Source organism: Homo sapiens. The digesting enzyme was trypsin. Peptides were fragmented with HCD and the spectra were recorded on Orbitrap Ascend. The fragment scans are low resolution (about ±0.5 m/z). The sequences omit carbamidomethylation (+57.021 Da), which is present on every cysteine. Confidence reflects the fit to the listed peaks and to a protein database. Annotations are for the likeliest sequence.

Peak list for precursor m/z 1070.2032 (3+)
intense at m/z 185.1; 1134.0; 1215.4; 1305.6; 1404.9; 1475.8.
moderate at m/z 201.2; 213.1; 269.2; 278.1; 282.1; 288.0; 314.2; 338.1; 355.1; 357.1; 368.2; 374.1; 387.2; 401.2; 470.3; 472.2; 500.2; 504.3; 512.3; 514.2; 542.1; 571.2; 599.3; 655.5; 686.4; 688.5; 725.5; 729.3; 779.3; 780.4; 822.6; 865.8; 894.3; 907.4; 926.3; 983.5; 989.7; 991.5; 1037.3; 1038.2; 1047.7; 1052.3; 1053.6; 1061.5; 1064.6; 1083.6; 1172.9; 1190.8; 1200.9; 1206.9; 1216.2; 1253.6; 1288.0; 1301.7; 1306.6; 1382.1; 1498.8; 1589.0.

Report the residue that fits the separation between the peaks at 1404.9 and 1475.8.
A difference of 70.9 is observed; it matches alanine (A), residue mass 71.0.

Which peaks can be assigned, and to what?
y11: 1305.6
a2: 185.1
y13: 1475.8
y20^2: 1134.0
y12: 1404.9
b6: 599.3
b5: 500.2
prec-18^3: 1064.6
y2: 269.2
b2: 213.1
y17^2: 983.5
y16^2: 926.3
y28^3: 1037.3
y3: 368.2
y21^2: 1190.8
y27^2: 1498.8
y6: 725.5
y11 13C: 1306.6
y19^2: 1083.6
b3: 314.2
y14: 1589.0

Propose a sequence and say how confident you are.
* VLTDAVDDITSIDDFLAVSENHILEDVNK(+8) (0.99)

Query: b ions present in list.
b2, b3, b5 and b6.

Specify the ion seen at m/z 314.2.
It is b3 at m/z 314.2: the first 3 residues (VLT), charge 1+.

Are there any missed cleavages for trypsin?
Zero.